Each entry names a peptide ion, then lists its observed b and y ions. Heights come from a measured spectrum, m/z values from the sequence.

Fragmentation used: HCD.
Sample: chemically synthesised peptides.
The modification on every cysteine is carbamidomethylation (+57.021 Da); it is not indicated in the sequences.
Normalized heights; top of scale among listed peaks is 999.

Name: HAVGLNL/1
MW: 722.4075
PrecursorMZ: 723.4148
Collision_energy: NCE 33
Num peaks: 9
209.103 999 b2
246.145 170 y2
308.172 470 b3
359.229 40 y3
365.193 250 b4
478.277 390 b5
515.319 120 y5
586.356 30 y6
592.320 210 b6

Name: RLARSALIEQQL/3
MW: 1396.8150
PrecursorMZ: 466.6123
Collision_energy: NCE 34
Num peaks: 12
132.102 190 y1
249.169 10 b4^2
260.160 20 y2
292.685 10 b5^2
328.204 50 b6^2
384.746 450 b7^2
441.288 539 b8^2
505.809 999 b9^2
569.838 509 b10^2
633.867 140 b11^2
768.484 20 b7
1010.611 20 b9

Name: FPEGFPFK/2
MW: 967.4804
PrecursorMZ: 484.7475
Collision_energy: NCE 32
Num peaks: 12
147.113 230 y1
245.128 120 b2
294.181 50 y2
391.234 569 y3
411.213 999 y7^2
431.193 150 b4
538.302 40 y4
578.261 50 b5
595.324 320 y5
675.314 60 b6
724.366 529 y6
821.419 380 y7

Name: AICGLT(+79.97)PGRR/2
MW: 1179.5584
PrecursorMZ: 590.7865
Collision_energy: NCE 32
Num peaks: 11
175.119 569 y1
185.128 150 b2
345.159 90 b3
402.181 120 b4
485.294 999 y4
498.726 150 y8^2
555.268 90 y9^2
666.308 60 y5
836.414 100 y7
996.444 150 y8
1006.454 70 b9

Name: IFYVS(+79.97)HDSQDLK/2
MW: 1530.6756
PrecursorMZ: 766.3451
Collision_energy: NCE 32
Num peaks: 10
147.113 539 y1
260.197 809 y2
261.160 999 b2
424.223 320 b3
590.314 250 y5
636.269 190 y10^2
705.341 270 y6
709.803 200 y11^2
842.400 360 y7
1009.399 220 y8

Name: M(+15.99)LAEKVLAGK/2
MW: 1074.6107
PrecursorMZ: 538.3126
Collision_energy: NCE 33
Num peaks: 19
147.113 220 y1
204.134 400 y2
244.166 20 y5^2
261.127 420 b2
275.171 350 y3
332.164 230 b3
388.255 340 y4
408.253 150 y8^2
461.206 70 b4
464.795 110 y9^2
487.324 260 y5
589.301 40 b5
615.419 240 y6
688.370 80 b6
744.461 400 y7
801.454 70 b7
815.499 999 y8
872.491 50 b8
928.583 130 y9

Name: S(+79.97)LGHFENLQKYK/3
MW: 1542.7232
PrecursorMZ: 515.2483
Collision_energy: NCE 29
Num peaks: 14
147.113 480 y1
310.176 579 y2
340.211 230 y5^2
397.232 140 y6^2
438.271 450 y3
535.287 250 y8^2
566.330 999 y4
603.817 589 y9^2
632.328 809 y10^2
679.414 310 y5
688.870 100 y11^2
793.457 150 y6
865.324 120 b7
1069.568 220 y8

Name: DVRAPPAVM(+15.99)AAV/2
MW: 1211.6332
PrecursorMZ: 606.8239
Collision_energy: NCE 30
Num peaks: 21
118.086 30 y1
189.123 60 y2
215.103 10 b2
260.160 30 y3
318.677 20 b6^2
354.195 40 b7^2
371.204 30 b3
403.730 320 b8^2
407.196 30 y4
442.241 60 b4
477.247 999 b9^2
512.766 320 b10^2
539.294 20 b5
548.284 60 b11^2
674.354 10 y7
707.383 250 b7
771.407 20 y8
806.452 460 b8
953.487 100 b9
1024.524 40 b10
1095.562 20 b11

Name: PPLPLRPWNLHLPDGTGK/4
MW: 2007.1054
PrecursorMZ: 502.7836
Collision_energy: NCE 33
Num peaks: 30
147.113 60 y1
195.113 30 b2
204.134 90 y2
287.645 260 y6^2
305.182 40 y3
308.197 80 b3
337.721 30 b6^2
344.187 60 y7^2
362.203 290 y4
412.717 30 y8^2
441.256 90 b11^3
477.230 160 y5
478.950 20 b12^3
479.287 40 b8^2
536.309 310 b9^2
567.646 130 y15^3
568.651 40 b15^3
574.283 999 y6
592.851 519 b10^2
605.341 50 y16^3
637.691 30 y17^3
661.380 350 b11^2
687.367 170 y7
717.922 30 b12^2
824.426 50 y8
850.965 390 y15^2
852.473 40 b15^2
907.507 40 y16^2
1071.610 60 b9
1184.694 130 b10

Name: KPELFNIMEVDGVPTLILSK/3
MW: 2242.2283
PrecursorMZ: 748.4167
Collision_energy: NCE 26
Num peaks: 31
147.113 20 y1
234.145 40 y2
347.229 70 y3
386.252 250 y7^2
421.742 40 b7^2
460.313 30 y4
468.282 40 b4
487.262 30 b8^2
551.784 130 b9^2
573.397 30 y5
601.318 30 b10^2
615.350 30 b5
658.831 40 b11^2
674.445 20 y6
687.342 70 b12^2
729.393 120 b6
736.876 10 b13^2
771.497 999 y7
842.477 280 b7
870.566 40 y8
927.587 230 y9
973.518 150 b8
1009.548 10 y18^2
1042.614 290 y10
1102.560 230 b9
1141.683 90 y11
1201.629 30 b10
1270.725 50 y12
1316.656 10 b11
1373.677 90 b12
1472.745 80 b13

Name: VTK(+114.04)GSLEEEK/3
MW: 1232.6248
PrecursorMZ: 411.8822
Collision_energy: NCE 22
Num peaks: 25
147.113 80 y1
201.123 250 b2
222.134 30 b3^2
250.645 20 b4^2
267.624 30 y4^2
276.155 180 y2
294.161 40 b5^2
324.166 120 y5^2
350.703 40 b6^2
367.682 20 y6^2
405.198 200 y3
415.224 20 b7^2
443.261 20 b3
479.746 30 b8^2
500.283 40 b4
517.262 839 y8^2
534.241 639 y4
544.267 20 b9^2
567.786 999 y9^2
587.315 90 b5
647.325 190 y5
700.399 50 b6
734.357 60 y6
791.378 240 y7
829.441 10 b7

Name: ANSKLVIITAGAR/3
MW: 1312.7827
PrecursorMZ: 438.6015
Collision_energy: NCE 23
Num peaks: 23
175.119 40 y1
186.087 30 b2
187.611 20 y4^2
238.135 140 y5^2
246.156 20 y2
294.677 90 y6^2
303.178 320 y3
307.187 20 b6^2
363.729 50 b7^2
374.215 440 y4
401.214 10 b4
420.271 20 b8^2
470.795 60 b9^2
475.262 999 y5
514.298 50 b5
564.859 40 y11^2
570.343 20 b12^2
588.346 280 y6
613.367 350 b6
621.880 20 y12^2
701.430 30 y7
726.451 599 b7
839.535 90 b8

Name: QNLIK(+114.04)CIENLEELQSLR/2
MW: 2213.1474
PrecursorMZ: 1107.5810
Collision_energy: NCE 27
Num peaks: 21
175.119 160 y1
243.109 230 b2
288.203 80 y2
356.193 639 b3
375.235 350 y3
469.277 290 b4
503.294 390 y4
616.378 300 y5
711.415 290 b5
745.420 350 y6
871.445 70 b6
873.446 470 y13^2
874.463 529 y7
929.988 220 y14^2
986.530 240 y15^2
987.547 270 y8
1101.590 559 y9
1230.632 819 y10
1343.717 460 y11
1503.747 999 y12
1745.885 320 y13